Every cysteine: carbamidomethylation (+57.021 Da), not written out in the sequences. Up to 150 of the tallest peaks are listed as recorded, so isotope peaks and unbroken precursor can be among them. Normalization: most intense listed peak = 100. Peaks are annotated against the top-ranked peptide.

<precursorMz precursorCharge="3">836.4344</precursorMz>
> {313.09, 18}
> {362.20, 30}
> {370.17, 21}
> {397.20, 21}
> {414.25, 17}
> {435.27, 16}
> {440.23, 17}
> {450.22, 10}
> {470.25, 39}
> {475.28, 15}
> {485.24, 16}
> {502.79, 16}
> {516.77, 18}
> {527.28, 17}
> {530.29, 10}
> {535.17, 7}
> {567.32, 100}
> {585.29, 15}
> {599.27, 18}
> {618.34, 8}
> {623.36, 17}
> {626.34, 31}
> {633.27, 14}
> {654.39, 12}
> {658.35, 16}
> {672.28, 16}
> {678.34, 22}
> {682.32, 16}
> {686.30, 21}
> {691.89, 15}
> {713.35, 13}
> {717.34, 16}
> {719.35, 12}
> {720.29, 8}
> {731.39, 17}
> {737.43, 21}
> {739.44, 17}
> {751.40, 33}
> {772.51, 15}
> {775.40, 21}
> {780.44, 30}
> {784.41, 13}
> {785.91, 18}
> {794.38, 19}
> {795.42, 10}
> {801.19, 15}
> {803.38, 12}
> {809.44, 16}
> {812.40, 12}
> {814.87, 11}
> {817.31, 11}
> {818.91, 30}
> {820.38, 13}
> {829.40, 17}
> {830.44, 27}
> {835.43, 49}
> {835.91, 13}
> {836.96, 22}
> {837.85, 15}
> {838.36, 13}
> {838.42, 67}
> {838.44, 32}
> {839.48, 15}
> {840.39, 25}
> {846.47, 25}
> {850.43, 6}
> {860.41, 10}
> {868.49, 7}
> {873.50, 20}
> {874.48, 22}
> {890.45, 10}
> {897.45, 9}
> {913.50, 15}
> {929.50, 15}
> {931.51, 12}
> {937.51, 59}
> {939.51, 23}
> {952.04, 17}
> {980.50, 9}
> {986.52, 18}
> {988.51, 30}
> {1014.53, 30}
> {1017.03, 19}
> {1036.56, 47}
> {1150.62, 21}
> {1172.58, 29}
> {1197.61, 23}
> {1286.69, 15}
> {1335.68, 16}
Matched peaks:
362.20 → y(3)
475.28 → y(4)
633.27 → b(6)
686.30 → b(7)-H2O
751.40 → y(6)
830.44 → prec-H2O³⁺
838.44 → y(7)
929.50 → y(17)-NH3²⁺
937.51 → y(8)
1036.56 → y(9)
1150.62 → y(10)
Possible identities: {"SVTSEEALNILEANVVSEFLSQK": "90%"}
PTMs: none
Formula: C109H179N27O40
Theoretical neutral mass: 2506.2803 Da
Intensity explained: 17%
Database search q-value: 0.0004
From protein: Auxin-responsive GH3 family protein (AXX17_At5g12780, A0A178UKT2)
Location: 637-659
Order not shown by the fragments: S1-E6, A7-A13, E18-F19, S21-K23

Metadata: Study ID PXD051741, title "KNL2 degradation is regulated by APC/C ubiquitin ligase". Sample source (organism): Arabidopsis thaliana. Experimental condition: extract: IgG bead affinity purification, in-gel tryptic digest. Protease for the digest: trypsin. Instrument for these spectra: maXis.